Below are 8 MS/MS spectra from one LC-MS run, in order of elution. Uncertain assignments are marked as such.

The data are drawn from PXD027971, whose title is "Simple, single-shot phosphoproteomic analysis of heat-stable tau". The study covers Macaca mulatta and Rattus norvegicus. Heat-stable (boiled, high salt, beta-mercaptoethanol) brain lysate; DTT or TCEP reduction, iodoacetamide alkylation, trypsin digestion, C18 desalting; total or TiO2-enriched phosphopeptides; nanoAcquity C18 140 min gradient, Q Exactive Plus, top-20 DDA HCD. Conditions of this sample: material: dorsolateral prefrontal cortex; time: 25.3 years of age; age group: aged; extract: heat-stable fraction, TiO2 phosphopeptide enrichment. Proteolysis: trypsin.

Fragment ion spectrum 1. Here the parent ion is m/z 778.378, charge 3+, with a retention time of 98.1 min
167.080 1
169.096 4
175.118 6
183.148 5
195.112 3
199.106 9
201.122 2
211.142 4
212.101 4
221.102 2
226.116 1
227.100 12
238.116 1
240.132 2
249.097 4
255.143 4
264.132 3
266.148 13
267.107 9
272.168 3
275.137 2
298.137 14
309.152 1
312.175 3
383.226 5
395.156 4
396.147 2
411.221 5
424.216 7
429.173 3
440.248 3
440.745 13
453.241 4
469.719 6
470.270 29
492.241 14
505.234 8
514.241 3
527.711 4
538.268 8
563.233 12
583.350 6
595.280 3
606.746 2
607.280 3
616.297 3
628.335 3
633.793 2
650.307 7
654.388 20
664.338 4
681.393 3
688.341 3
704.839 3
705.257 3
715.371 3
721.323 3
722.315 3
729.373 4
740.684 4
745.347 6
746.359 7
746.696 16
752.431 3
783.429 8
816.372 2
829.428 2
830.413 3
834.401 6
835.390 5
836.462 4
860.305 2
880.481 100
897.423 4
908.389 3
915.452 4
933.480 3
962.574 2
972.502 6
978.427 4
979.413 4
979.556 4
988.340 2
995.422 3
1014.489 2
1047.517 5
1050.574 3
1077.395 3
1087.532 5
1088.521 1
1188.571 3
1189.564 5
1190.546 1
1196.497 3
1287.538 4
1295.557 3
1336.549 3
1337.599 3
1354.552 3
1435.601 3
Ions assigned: 175.118 is y1 +R | 272.168 is y2 +P | 470.270 is y4 +PT | 583.350 is y5 +I | 654.388 is y6 +A | 783.429 is y7 +E | 880.481 is y8 +P | 440.745 is y8++ | 979.556 is y9 +V | 1050.574 is y10 +A | 424.216 is b5 | 650.307 is b7 +PE | 834.401 is b9 +PS | 1354.552 is b14 | 255.143 is y2-NH3 | 453.241 is y4-NH3 | 238.116 is b3-H2O | 816.372 is b9-H2O | 1336.549 is b14-H2O | 1435.601 is b15-H2O | 266.148 is int. PPA | 298.137 is int. APE | 383.226 is int. AIPT | 411.221 is int. PEAI | 492.241 is int. PPAPE
ID: ASPPAPEPSS(ph)PNAAVPEAIPTPR
Confidence: 85%
Alternative assignments: ASPPAPEPS(ph)SPNAAVPEAIPTPR (prob. 15%)
The doubt is over which residue is modified.
Molecular formula: C99H158N27O36P; Monoisotopic mass: 2332.1100 Da; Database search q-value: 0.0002; Organism: Macaca mulatta

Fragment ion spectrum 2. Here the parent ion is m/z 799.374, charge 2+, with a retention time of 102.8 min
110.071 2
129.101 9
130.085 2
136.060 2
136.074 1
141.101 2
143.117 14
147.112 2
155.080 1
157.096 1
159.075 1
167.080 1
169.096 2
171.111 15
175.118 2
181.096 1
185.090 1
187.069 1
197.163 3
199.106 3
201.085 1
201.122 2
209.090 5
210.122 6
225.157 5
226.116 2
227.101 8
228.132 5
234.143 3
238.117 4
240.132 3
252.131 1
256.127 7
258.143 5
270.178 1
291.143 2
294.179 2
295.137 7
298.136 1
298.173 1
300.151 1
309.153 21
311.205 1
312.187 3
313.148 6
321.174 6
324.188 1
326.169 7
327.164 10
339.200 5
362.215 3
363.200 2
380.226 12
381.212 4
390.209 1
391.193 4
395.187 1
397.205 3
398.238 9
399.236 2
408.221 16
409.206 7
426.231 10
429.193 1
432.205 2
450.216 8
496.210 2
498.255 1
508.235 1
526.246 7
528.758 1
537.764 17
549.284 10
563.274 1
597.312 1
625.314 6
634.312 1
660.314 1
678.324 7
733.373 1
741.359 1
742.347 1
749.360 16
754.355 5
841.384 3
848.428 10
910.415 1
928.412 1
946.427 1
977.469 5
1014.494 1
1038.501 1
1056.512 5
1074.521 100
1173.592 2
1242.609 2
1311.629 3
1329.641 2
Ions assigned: 147.112 is y1 +K | 234.143 is y2 +S | 321.174 is y3 +S | 450.216 is y4 +E | 549.284 is y5 +V | 678.324 is y6 +E | 749.360 is y7 +A | 848.428 is y8 +V | 977.469 is y9 +E | 1074.521 is y10 +P | 537.764 is y10++ | 1173.592 is y11 +V | 171.111 is b2 +GL | 258.143 is b3 +S | 129.101 is y1-H2O | 130.085 is y1-NH3 | 432.205 is y4-H2O | 660.314 is y6-H2O | 1056.512 is y10-H2O | 528.758 is y10-H2O++ | 1242.609 is y12-H3PO4 | 1329.641 is y13-H3PO4 | 240.132 is b3-H2O | 327.164 is b4-H3PO4 | 426.231 is b5-H3PO4 | 143.117 is a2 | 199.106 is int. PE-CO | 201.085 is int. AE | 201.122 is int. LS | 209.090 is int. PE-H2O | 227.101 is int. PE | 300.151 is int. EVA | 326.169 is int. VPE | 397.205 is int. PEVA | 429.193 is int. EVAE | 526.246 is int. PEVAE | 625.314 is int. PEVAEV
ID: GLSS(ph)VPEVAEVESSK
Confidence: 95%
Alternative assignments: none found
Molecular formula: C64H109N16O29P; Monoisotopic mass: 1596.7284 Da; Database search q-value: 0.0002

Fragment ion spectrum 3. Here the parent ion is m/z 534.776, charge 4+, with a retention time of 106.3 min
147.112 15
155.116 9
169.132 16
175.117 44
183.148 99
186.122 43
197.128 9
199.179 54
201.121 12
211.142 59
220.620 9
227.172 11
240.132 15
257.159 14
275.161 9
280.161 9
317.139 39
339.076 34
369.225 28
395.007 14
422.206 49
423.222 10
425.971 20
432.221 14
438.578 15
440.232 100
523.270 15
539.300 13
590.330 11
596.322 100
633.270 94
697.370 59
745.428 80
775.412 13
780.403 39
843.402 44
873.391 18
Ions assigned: 175.117 is y1 +R | 440.232 is y4 +AGH | 220.620 is y4++ | 539.300 is y5 +V | 596.322 is y6 +G | 697.370 is y7 +T | 186.122 is b2 +GK | 257.159 is b3 +A | 590.330 is b6 +PVH | 432.221 is y9-H3PO4++ | 240.132 is b3-NH3 | 523.270 is b10-NH3++
ID: GKAPVHFVEPLS(ph)PTGVAGHR
Confidence: 90%
Alternative assignments: none found
Molecular formula: C93H147N28O28P; Monoisotopic mass: 2135.0677 Da; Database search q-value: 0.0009

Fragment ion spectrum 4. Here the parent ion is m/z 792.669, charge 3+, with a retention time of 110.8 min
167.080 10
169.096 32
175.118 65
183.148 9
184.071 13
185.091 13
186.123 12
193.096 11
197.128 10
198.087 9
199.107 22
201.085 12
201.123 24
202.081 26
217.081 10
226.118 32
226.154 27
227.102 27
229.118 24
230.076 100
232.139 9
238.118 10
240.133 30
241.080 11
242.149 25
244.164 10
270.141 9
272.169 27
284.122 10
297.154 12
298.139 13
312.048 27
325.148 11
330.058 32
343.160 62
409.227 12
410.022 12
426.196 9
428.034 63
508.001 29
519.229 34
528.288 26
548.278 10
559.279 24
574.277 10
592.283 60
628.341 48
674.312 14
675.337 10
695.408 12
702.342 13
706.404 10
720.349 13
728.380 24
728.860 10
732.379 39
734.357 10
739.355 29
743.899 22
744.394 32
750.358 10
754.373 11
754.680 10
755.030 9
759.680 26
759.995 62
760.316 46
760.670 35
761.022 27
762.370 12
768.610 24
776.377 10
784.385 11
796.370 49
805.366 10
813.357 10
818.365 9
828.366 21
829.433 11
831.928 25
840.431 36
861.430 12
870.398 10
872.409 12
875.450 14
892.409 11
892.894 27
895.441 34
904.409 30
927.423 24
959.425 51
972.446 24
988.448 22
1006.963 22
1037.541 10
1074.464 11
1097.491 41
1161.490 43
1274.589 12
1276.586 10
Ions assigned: 175.118 is y1 +R | 232.139 is y2 +G | 592.283 is y6 | 739.355 is y7 +F | 796.370 is y8 +G | 959.425 is y9 +Y | 1074.464 is y10 +D | 1161.490 is y11 +S | 1274.589 is y12 +I | 230.076 is b2 +ND | 343.160 is b3 +L | 528.288 is y6-CH4SO | 732.379 is y8-CH4SO | 895.441 is y9-CH4SO | 1097.491 is y11-CH4SO | 904.409 is y17-H3PO4++ | 325.148 is b3-H2O | 202.081 is a2
ID: NDLQS(ph)PTEHISDYGFGGVM(ox)GR
Confidence: 85%
Alternative assignments: NDLQSPT(ph)EHISDYGFGGVM(ox)GR (prob. 15%)
The doubt is over which residue is modified.
Molecular formula: C97H147N28O38PS; Monoisotopic mass: 2374.9889 Da

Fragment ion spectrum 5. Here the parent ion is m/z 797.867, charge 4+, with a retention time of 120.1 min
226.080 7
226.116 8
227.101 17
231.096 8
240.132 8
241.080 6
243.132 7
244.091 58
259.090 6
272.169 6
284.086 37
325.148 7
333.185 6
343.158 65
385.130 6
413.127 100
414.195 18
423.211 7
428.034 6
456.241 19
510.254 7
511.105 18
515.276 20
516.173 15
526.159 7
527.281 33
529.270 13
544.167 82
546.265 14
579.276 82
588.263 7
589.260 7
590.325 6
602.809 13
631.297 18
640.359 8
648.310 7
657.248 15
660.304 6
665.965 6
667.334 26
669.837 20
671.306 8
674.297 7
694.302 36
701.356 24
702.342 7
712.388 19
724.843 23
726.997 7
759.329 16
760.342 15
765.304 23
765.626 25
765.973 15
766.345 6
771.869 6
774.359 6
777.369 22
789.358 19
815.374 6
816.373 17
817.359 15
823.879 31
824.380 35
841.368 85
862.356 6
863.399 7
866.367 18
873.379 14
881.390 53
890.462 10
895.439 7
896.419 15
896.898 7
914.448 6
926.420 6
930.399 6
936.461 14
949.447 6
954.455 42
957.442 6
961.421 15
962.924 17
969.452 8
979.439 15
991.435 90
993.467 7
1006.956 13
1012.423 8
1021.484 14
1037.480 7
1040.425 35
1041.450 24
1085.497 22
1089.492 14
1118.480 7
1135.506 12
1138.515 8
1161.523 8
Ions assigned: 590.325 is y6 | 546.265 is y10++ | 602.809 is y11++ +L | 667.334 is y12++ +E | 724.843 is y13++ +D | 789.358 is y14++ +E | 930.399 is y16++ +DS(ph) | 1040.425 is y18++ +GY | 759.329 is y20+++ +PV | 949.447 is y26+++ | 244.091 is b2 +NE | 343.158 is b3 +V | 456.241 is b4 +I | 527.281 is b5 +A | 640.359 is b6 +I | 823.879 is y15-H3PO4++ | 881.390 is y16-H3PO4++ | 962.924 is y17-H3PO4++ | 991.435 is y18-H3PO4++ | 1089.492 is y20-H3PO4++ | 1161.523 is y22-H3PO4++ | 226.080 is b2-H2O | 325.148 is b3-H2O | 510.254 is b5-NH3 | 895.439 is b9-H2O | 896.419 is b9-NH3 | 993.467 is b10-NH3 | 824.380 is y15-H3PO4++ isotope
ID: NEVIAIESGPVGYDS(ph)EDELEESRGTLGSR
Confidence: 90%
Alternative assignments: none found
Molecular formula: C129H207N36O56P; Monoisotopic mass: 3187.4194 Da; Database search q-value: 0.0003

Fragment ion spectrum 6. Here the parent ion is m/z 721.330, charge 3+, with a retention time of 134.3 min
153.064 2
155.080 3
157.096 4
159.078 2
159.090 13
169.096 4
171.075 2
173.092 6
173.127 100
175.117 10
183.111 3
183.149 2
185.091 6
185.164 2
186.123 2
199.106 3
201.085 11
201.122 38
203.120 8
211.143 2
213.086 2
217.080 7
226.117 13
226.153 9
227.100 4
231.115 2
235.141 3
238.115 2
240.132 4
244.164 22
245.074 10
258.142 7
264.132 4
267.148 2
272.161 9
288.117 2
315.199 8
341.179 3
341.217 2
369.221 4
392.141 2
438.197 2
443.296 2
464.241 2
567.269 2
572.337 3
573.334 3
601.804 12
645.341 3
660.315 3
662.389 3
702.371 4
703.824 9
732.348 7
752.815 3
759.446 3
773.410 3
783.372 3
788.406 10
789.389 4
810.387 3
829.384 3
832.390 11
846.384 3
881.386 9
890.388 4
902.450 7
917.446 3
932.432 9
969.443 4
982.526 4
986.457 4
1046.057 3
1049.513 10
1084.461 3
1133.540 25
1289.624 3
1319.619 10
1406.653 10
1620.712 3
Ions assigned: 244.164 is y2 +PK | 315.199 is y3 +A | 443.296 is y4 +K | 572.337 is y5 +E | 788.406 is y7 +SE | 917.446 is y8 +E | 1084.461 is y9 +S(ph) | 752.815 is y12++ +SWF | 881.386 is y15++ +SGL | 201.122 is b2 +SL | 272.161 is b3 +A | 226.153 is y2-H2O | 986.457 is y9-H3PO4 | 1133.540 is y10-H3PO4 | 567.269 is y10-H3PO4++ | 1319.619 is y11-H3PO4 | 660.315 is y11-H3PO4++ | 1406.653 is y12-H3PO4 | 703.824 is y12-H3PO4++ | 832.390 is y15-H3PO4++ | 932.432 is y17-H3PO4++ | 183.111 is b2-H2O | 173.127 is a2 | 169.096 is int. AP | 173.092 is int. AE-CO | 201.085 is int. AE | 217.080 is int. ES | 240.132 is int. EK-H2O | 258.142 is int. EK | 288.117 is int. AES | 159.090 is W immonium
ID: SLAESGLSWFS(ph)ESEEKAPK
Confidence: 99%
Alternative assignments: none found
Molecular formula: C92H141N22O36P; Monoisotopic mass: 2160.9616 Da; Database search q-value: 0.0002

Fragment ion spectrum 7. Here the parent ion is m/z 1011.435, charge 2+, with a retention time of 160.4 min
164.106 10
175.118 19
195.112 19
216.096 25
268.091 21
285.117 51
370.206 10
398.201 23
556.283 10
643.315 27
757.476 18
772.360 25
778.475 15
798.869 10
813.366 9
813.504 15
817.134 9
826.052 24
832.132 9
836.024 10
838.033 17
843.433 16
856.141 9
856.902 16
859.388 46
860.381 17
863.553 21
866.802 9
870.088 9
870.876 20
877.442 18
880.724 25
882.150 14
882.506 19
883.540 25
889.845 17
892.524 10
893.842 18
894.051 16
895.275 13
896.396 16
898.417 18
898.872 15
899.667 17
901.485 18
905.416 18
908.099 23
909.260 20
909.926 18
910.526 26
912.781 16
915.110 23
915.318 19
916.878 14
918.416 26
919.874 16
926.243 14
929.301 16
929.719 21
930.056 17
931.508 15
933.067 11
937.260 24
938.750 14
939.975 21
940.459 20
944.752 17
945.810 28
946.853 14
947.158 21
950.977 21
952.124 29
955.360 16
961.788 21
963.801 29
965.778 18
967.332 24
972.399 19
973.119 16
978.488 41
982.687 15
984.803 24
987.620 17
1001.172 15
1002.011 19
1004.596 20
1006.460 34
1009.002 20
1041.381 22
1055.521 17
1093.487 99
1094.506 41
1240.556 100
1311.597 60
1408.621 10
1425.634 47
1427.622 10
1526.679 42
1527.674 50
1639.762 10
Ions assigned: 175.118 is y1 +R | 556.283 is y4 +SFF | 643.315 is y5 +S | 772.360 is y6 +E | 859.388 is y7 +S | 1006.460 is y8 +F | 1093.487 is y9 +S | 1240.556 is y10 +F | 1311.597 is y11 +A | 1425.634 is y12 +N | 1526.679 is y13 +T | 1639.762 is y14 +L | 216.096 is b2 +SQ | 285.117 is b3-H3PO4 | 398.201 is b4-H3PO4 | 1527.674 is y13 isotope
ID: SQS(ph)LTNAFSFSESSFFR
Confidence: 75%
Alternative assignments: S(ph)QSLTNAFSFSESSFFR (prob. 25%)
The doubt is over which residue is modified.

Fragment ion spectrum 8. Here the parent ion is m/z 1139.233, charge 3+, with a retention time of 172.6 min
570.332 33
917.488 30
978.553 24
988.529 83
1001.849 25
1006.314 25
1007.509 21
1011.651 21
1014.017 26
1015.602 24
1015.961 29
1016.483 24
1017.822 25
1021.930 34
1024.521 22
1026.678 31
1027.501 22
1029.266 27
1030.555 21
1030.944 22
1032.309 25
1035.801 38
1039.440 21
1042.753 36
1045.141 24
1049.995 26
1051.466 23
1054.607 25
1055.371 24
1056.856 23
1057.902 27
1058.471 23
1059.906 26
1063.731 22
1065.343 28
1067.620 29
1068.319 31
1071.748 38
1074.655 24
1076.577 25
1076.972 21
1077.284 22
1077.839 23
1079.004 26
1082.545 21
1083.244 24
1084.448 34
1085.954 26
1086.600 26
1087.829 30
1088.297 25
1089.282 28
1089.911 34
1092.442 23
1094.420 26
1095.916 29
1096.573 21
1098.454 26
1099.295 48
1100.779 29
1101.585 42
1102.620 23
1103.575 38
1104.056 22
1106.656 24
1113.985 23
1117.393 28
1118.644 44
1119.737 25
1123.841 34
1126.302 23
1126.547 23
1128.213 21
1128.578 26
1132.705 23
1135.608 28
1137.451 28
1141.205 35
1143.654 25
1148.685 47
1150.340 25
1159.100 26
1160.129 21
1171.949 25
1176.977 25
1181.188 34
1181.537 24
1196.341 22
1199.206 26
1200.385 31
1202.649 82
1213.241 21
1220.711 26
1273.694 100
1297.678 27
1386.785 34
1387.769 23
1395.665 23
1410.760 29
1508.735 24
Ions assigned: 917.488 is y9 | 988.529 is y10 +A | 1202.649 is y12 +TL | 1273.694 is y13 +A | 1386.785 is y14 +L | 570.332 is b5 | 1395.665 is b13 | 1508.735 is b14 +L | 1297.678 is b13-H3PO4 | 1410.760 is b14-H3PO4
ID: RLSNVSSSGS(ph)INLLES(ph)PQLATLAEDVTAALAK
Confidence: 35%
Alternative assignments: RLSNVS(ph)SSGSINLLES(ph)PQLATLAEDVTAALAK (prob. 20%); RLSNVSS(ph)SGSINLLES(ph)PQLATLAEDVTAALAK (prob. 15%); RLSNVSSS(ph)GSINLLES(ph)PQLATLAEDVTAALAK (prob. 15%); none of these (prob. 15%)
The doubt is over which residue is modified.